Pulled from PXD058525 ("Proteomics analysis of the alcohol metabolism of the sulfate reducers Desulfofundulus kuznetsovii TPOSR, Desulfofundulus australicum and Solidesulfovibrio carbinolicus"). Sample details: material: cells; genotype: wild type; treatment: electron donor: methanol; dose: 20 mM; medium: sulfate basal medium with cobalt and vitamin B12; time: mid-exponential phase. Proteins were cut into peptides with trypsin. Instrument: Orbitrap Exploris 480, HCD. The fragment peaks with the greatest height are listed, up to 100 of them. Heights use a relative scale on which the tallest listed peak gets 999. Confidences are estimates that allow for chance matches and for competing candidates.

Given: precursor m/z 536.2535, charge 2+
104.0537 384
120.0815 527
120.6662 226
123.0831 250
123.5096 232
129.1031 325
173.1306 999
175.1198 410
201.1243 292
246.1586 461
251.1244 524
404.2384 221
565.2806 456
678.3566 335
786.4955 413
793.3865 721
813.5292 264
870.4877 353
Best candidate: MFDIFGDAR - 99%
Precursor error: +6.5 ppm
Share of listed intensity explained: 52%
Bonds covered: 5 of 8
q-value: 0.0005
Neutral mass: 1070.492 Da
Peak annotations: 793.3865 is y7+; 120.0815 is imm(F); 251.1244 is a2+; 246.1586 is y2+; 565.2806 is y5+; 175.1198 is y1+; 104.0537 is imm(M); 678.3566 is y6+